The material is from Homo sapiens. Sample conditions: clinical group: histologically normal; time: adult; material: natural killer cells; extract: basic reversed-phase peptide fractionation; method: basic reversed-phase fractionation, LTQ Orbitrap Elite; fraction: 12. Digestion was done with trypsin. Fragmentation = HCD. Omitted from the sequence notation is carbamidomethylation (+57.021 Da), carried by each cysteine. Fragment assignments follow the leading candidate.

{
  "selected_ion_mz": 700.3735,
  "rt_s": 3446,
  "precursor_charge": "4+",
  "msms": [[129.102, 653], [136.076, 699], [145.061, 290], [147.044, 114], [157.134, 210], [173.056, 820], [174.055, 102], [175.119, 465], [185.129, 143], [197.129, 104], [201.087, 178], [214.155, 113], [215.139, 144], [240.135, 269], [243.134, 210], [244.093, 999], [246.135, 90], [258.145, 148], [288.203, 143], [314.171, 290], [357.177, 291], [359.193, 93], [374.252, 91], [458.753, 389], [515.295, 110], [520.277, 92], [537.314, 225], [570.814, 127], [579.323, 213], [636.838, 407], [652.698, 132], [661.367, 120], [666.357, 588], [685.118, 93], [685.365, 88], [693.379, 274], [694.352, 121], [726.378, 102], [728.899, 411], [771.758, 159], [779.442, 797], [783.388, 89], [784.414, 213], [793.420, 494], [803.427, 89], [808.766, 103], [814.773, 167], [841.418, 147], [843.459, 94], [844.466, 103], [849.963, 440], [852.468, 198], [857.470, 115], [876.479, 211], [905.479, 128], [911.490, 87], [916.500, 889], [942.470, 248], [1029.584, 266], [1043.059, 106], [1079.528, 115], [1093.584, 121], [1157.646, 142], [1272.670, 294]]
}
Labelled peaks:
mz,ion
136.08,immonium Y
145.06,a1+
157.13,internal-AL-CO
173.06,b1+
175.12,y1+
185.13,internal-AL
201.09,internal-EA
215.14,internal-LE-CO
240.14,internal-EK-H2O
243.13,internal-LE
244.09,b2+
258.15,internal-EK
314.17,internal-ALE
357.18,b3+
359.19,internal-EKT
374.25,y3+
458.75,y7++
515.30,y8++
537.31,y4+
570.81,y9-NH3++
579.32,y9++
636.84,y10++
666.36,y5+
693.38,y11++
728.90,y12++
771.76,y19+++
779.44,y6+
784.41,y13-H2O++
793.42,y13++
814.77,y20+++
849.96,y14++
852.47,y21+++
905.48,y15-NH3++
916.50,y7+
1029.58,y8+
1157.65,y9+
1272.67,y10+
Best match: [+43.0058]-EALEKTEKQLEAIDQLHLEYAKR
Probability: 0.99
Elemental formula: C122H200N34O41
Calculated mass: 2797.4610 Da
Precursor mass error: +1.4 ppm
Share of listed intensity explained: 77%
Backbone bonds with an ion: 17 of 22
Protein: Alpha-actinin-4 (ACTN4, O43707)
Measured neutral mass: 2797.465 Da